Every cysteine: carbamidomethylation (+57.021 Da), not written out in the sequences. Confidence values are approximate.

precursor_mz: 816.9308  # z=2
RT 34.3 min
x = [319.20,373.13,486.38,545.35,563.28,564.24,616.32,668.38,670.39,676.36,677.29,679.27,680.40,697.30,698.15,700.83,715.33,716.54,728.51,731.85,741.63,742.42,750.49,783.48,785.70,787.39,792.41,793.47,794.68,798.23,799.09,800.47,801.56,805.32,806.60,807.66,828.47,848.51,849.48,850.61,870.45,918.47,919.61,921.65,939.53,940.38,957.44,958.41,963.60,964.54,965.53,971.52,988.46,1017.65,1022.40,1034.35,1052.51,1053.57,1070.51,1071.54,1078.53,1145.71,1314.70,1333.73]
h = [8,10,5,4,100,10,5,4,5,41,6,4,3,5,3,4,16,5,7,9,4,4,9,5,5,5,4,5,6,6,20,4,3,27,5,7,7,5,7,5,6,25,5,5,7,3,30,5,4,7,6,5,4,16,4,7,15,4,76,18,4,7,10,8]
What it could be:
1. VAESTQVLELPFKGD, probability 99%
Modifications: none
Formula: C73H117N17O25
Precursor error: +3.9 ppm
Share of listed intensity explained: 71%
Bond coverage: 10 of 14
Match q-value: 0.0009
Taxon: Bos taurus
Precursor neutral mass: 1631.847 Da
Specificity: one end was not made by the enzyme
Order taken from the database: V1-A2, S4-T5, P11-F12, K13-G14
Peak assignments: 319.20 [y3], 545.35 [y5-H2O], 563.28 [y5], 564.24 [y5 M+1], 616.32 [b6], 676.36 [y6], 677.29 [y6 M+1], 697.30 [b7-H2O], 715.33 [b7], 731.85 [y13++], 750.49 [b14++], 787.39 [y7-H2O], 800.47 [a8], 805.32 [y7], 828.47 [b8], 918.47 [y8], 919.61 [y8 M+1], 939.53 [b9-H2O], 957.44 [b9], 958.41 [b9 M+1], 1017.65 [y9], 1052.51 [b10-H2O], 1070.51 [b10], 1071.54 [b10 M+1], 1145.71 [y10], 1314.70 [b12], 1333.73 [y12]

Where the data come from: The sample was taken from Mycobacterium tuberculosis variant bovis BCG. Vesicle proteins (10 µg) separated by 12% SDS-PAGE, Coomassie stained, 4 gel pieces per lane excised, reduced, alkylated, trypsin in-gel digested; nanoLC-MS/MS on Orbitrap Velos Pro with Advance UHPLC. The sample: strain: BCG; material: membrane vesicles; extract: SDS-PAGE in-gel tryptic digest. Cleaved with trypsin. Spectra from LTQ Orbitrap Velos Pro. Fragment tolerance: 0.5 m/z.